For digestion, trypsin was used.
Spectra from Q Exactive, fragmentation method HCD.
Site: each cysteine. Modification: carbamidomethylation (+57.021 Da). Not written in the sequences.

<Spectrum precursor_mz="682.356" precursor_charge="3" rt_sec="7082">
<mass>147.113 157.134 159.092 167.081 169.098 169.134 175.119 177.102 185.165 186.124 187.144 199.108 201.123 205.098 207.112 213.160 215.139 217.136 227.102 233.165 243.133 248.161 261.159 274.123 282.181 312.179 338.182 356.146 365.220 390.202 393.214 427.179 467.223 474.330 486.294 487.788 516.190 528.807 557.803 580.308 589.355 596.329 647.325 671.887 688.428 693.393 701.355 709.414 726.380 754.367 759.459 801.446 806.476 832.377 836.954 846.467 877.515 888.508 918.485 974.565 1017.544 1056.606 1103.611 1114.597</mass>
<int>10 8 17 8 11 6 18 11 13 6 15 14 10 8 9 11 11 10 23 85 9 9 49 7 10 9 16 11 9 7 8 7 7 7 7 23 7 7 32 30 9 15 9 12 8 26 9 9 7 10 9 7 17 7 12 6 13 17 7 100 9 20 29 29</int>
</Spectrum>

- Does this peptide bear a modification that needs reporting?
  No.

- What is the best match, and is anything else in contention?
  IVSQDSAMVPEEAVDLLTK
Confidence: high, 99%

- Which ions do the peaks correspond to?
  y1 = 147.113 | a2 = 185.165 | b2 = 213.160 | y2 = 248.161 | b3-H2O = 282.181 | y4 = 474.330 | y10++ = 557.803 | y5 = 589.355 | y6 = 688.428 | b7 = 701.355 | y7 = 759.459 | b8 = 832.377 | y8 = 888.508 | y9 = 1017.544 | y10 = 1114.597
Probably mixed in: FLEPALILEYR/2 at m/z 682.38, with y1 = 175.119 | b2 = 261.159 | y2 = 338.182 | b3 = 390.202 | y3 = 467.223 | y4 = 580.308 | y5 = 693.393 | y6 = 806.476 | y7 = 877.515 | y8 = 974.565 | y9 = 1103.611